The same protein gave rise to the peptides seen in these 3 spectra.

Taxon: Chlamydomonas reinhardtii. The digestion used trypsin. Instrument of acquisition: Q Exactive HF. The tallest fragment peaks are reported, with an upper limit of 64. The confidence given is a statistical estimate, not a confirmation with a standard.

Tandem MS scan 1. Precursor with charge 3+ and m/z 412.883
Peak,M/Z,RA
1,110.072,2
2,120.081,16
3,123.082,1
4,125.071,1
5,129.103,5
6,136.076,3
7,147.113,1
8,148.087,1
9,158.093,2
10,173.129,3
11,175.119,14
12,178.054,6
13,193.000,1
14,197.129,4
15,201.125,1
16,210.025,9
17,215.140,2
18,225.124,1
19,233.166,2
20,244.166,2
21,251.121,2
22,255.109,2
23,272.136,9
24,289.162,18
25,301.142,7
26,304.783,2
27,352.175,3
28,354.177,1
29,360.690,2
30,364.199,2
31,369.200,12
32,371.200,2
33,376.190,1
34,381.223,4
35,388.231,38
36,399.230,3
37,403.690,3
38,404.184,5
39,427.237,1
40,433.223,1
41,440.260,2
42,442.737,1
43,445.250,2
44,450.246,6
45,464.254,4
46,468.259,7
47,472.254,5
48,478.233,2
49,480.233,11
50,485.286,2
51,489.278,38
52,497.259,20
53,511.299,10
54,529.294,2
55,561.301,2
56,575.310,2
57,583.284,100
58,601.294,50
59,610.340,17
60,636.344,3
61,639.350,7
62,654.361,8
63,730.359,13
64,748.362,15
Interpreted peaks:
b5-H2O: 583.284
b5: 601.294
y3: 388.231
y4: 489.278
y2: 289.162
immonium F: 120.081
b6: 748.362
y1: 175.119
b6-H2O: 730.359
y2-NH3: 272.136
b4-H2O: 468.259
y4-NH3: 472.254
b3-H2O: 381.223
y5: 636.344
int(TV-CO): 173.129
y3-NH3: 371.200
a2: 215.140
y1-NH3: 158.093
b2-H2O: 225.124
int(TV): 201.125
y6^2: 376.190
Interpretation: ELRSDFTVNR (0.99)

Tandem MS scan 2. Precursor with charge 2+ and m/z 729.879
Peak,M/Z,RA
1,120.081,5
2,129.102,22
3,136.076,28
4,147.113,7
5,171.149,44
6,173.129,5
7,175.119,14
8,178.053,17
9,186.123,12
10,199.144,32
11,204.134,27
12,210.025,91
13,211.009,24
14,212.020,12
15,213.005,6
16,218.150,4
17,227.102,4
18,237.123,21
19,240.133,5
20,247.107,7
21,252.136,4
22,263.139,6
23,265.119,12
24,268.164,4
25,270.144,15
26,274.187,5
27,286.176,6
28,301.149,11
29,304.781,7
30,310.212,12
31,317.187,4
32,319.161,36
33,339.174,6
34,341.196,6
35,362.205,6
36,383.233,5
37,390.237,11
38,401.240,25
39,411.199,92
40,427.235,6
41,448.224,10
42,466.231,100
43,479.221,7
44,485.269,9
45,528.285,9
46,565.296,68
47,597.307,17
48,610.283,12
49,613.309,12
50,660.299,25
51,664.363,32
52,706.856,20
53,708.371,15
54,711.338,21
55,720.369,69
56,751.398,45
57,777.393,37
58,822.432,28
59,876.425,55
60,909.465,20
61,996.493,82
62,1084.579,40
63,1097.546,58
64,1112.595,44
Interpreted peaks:
y4: 466.231
y10: 996.493
y5: 565.296
y11: 1097.546
y7: 751.398
a2: 171.149
y3: 319.161
y6: 664.363
b2: 199.144
immonium Y: 136.076
y8: 822.432
y2: 204.134
y1-H2O: 129.102
int(YT-CO): 237.123
y9: 909.465
int(YT): 265.119
y2-H2O: 186.123
y3-H2O: 301.149
y4-H2O: 448.224
int(YT-H2O): 247.107
y1: 147.113
b3: 362.205
int(VY): 263.139
int(SVV): 286.176
immonium F: 120.081
int(SVV-H2O): 268.164
Interpretation: VVYTSSASVVFDGK (0.99)

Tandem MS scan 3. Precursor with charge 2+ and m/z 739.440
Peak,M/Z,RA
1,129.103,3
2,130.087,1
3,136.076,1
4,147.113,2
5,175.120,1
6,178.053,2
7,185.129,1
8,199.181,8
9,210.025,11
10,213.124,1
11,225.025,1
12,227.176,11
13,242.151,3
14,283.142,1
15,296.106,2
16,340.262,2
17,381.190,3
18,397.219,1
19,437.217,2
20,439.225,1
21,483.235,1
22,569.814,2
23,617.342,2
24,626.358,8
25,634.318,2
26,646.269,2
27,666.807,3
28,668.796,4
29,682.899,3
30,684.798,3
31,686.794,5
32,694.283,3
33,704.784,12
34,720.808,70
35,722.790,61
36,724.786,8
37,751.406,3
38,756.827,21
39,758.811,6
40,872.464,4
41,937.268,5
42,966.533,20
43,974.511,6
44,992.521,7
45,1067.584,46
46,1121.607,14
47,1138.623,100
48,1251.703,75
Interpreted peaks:
y10: 1138.623
y11: 1251.703
y9: 1067.584
y8: 966.533
b2: 227.176
y11^2: 626.358
a2: 199.181
y1-H2O: 129.103
y12^2: 682.899
y1: 147.113
y10^2: 569.814
b3: 340.262
int(IA): 185.129
y1-NH3: 130.087
Interpretation: ILIATTNRTFSIK (0.99)

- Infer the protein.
  3-beta hydroxysteroid dehydrogenase/isomerase domain-containing protein (CHLRE_12g518650v5, A8J664).

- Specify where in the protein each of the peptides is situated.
  VVYTSSASVVFDGK (135-148), ELRSDFTVNR (327-336), ILIATTNRTFSIK (337-349).

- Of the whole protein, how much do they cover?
  They cover 9% of the protein, 37 of its 401 residues.